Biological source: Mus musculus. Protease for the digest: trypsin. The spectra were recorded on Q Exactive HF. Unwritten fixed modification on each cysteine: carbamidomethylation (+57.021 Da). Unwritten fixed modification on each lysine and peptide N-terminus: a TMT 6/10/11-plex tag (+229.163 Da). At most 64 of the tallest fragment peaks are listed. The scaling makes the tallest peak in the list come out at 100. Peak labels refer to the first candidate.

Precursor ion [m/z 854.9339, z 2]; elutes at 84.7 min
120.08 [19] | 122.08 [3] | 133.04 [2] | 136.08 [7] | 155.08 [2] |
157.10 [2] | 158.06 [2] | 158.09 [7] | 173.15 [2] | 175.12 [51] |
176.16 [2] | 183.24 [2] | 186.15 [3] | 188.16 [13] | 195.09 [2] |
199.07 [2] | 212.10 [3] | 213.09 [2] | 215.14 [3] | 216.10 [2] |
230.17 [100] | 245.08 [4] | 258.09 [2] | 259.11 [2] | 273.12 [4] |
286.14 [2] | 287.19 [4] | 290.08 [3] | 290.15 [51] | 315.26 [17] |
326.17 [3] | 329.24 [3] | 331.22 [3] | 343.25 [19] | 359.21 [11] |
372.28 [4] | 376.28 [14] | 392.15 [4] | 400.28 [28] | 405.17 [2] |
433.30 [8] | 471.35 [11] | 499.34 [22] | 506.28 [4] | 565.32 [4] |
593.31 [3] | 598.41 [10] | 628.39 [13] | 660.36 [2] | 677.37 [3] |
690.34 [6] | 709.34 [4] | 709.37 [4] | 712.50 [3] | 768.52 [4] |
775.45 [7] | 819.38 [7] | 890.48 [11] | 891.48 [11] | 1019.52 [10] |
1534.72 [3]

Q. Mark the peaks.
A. 175.12 -> y1, 290.15 -> y2, 405.17 -> y3, 690.34 -> y6, 819.38 -> y7, 343.25 -> b1, 400.28 -> b2, 499.34 -> b3, 628.39 -> b4, 775.45 -> b5, 890.48 -> b6, 1019.52 -> b7, 158.09 -> y1-NH3, 273.12 -> y2-NH3, 315.26 -> a1, 372.28 -> a2, 471.35 -> a3, 157.10 -> GV internal, 215.14 -> IT internal, 245.08 -> DE internal, 286.14 -> GVE internal, 392.15 -> EFD internal, 120.08 -> immonium F, 230.17 -> whole tag, 891.48 -> b6 M+1

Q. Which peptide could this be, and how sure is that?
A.
1) LGVEFDEITADDR (near certain)

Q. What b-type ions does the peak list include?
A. b1, b2, b3, b4, b5, b6 and b7.